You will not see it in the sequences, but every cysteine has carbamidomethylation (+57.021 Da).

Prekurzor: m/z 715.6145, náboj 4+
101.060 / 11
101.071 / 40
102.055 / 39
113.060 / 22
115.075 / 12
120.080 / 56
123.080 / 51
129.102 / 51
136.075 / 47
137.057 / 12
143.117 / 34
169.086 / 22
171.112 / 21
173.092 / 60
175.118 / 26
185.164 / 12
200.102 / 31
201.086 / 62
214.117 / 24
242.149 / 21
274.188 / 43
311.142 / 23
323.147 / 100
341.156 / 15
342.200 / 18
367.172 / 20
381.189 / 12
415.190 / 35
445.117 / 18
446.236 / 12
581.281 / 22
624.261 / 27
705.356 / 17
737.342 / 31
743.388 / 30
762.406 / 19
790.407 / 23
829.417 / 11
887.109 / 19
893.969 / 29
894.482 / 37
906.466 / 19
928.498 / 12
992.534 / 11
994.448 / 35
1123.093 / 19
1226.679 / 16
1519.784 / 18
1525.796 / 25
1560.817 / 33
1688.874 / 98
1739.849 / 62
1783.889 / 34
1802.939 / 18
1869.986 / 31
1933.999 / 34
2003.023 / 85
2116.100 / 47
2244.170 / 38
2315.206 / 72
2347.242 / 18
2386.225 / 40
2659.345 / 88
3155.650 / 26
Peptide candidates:
- AEGSEAAQLAEIYGKLEEIEADKAPAR 90%
Molecular formula: C123H199N33O45 | Calculated monoisotopic mass: 2858.4298 Da | Precursor error: -0.3 ppm | Intensity explained: 32% | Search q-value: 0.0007 | Source protein: ATP-binding cassette sub-family F member 3 (Abcf3, Q8K268) | Position in protein: 280-306 | Species: Mus musculus
Interpreted peaks: 101.071 (immonium Q), 102.055 (immonium E), 136.075 (immonium Y), 173.092 (a2), 175.118 (y1), 201.086 (b2), 887.109 (y25 3+), 1802.939 (y16), 2003.023 (b19), 2116.100 (y19), 2244.170 (y20), 2315.206 (y21), 2386.225 (y22), 2659.345 (y25)

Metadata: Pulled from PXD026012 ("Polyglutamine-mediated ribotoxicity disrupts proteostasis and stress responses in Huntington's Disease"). The study covers Homo sapiens and Mus musculus. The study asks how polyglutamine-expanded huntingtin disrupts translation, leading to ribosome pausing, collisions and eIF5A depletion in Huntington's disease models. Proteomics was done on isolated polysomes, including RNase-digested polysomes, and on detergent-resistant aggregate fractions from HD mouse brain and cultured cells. Sample conditions: method: HCD, Orbitrap MS/MS peak list (MaxQuant). The digestion used trypsin. Fragments with a clear isotope pattern were recalculated as singly charged ions.